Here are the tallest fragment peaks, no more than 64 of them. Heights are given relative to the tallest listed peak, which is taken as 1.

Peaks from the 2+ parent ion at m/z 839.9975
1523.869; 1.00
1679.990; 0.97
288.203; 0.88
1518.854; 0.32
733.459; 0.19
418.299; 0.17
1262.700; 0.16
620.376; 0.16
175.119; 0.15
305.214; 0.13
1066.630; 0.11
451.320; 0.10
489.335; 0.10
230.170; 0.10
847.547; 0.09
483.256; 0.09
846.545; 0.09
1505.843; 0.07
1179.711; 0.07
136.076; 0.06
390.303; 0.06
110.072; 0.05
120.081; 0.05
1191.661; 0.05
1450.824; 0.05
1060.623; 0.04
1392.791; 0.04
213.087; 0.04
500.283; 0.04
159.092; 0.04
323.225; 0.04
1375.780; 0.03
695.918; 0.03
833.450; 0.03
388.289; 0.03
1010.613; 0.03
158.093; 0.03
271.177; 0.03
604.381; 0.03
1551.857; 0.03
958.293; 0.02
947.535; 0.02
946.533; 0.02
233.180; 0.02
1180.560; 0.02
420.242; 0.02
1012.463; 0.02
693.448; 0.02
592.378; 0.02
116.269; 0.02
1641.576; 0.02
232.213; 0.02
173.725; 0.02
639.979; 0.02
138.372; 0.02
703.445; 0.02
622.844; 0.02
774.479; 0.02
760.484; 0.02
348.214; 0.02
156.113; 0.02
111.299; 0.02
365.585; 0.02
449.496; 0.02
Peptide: [TMTpro]-LAMILYGIPDIR 0.99
Elemental formula: C72[13C]7H132N16[15N]2O19S | Calculated monoisotopic mass: 1677.9812 Da | Explained intensity: 41% | Backbone bonds with an ion: 9 of 11 | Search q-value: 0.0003 | Protein's organism: Python bivittatus
Marked peaks: 136.076 (immonium Y), 158.093 (y1-NH3), 175.119 (y1), 271.177 (y2-NH3), 288.203 (y2), 305.214 (tag ion), 390.303 (a1), 418.299 (b1), 483.256 (y4-NH3), 489.335 (b2), 500.283 (y4), 592.378 (a3), 620.376 (b3), 622.844 (y11-NH3²⁺), 733.459 (b4), 833.450 (y7), 846.545 (b5), 847.547 (b5 iso1), 946.533 (y8), 947.535 (y8 iso1), 1066.630 (b7), 1179.711 (b8)

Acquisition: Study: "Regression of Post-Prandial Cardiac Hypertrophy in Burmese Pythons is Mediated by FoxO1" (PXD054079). Species of origin: Python bivittatus. Sample conditions: material: heart ventricle tissue; mixed: pooled feeding timepoints (TMT multiplex). The proteins were cleaved with trypsin. For these measurements the instrument was Q Exactive HF-X. Peaks come from MaxQuant's processed lists, in which most multiply charged fragments are given as 1+.